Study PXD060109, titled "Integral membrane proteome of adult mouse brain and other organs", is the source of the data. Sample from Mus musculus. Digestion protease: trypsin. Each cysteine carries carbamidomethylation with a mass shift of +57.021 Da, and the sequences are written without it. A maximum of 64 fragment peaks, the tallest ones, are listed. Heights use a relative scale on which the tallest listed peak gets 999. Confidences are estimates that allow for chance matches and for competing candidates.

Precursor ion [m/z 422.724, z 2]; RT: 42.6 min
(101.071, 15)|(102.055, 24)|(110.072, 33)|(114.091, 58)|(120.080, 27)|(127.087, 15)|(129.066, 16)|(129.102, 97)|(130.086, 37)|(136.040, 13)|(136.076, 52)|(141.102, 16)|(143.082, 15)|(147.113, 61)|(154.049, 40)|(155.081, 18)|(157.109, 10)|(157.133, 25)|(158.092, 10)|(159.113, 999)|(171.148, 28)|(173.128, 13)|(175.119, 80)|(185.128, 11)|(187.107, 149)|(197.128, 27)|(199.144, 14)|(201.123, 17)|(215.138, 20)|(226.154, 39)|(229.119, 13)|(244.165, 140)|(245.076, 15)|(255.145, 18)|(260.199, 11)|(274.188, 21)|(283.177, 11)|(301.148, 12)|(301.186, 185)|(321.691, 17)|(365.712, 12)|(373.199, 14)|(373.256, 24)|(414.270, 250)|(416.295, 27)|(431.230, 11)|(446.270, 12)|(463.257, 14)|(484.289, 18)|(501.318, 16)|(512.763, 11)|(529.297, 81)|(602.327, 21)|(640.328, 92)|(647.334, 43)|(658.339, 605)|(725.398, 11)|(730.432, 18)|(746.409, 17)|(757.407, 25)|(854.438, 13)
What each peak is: 159.113: a2 | 658.339: y6 | 414.270: y4 | 301.186: y3 | 187.107: b2 | 244.165: y2 | 129.102: y1-H2O | 640.328: y6-H2O | 529.297: y5 | 147.113: y1 | 226.154: y2-H2O | 130.086: y1-NH3 | 757.407: y7 | 102.055: immonium E | 155.081: int. GP | 201.123: int. VE-CO | 127.087: int. GP-CO | 245.076: int. ED | 229.119: int. VE | 283.177: y3-H2O
Possible sequences:
1. SVEDIGPK	0.99
Mods: none
Elemental formula: C36H61N9O14
Calculated mass: 843.4338 Da
Bonds covered: 7 of 7
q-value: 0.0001
Organism: Mus musculus
Order not fixed by the main ion series: none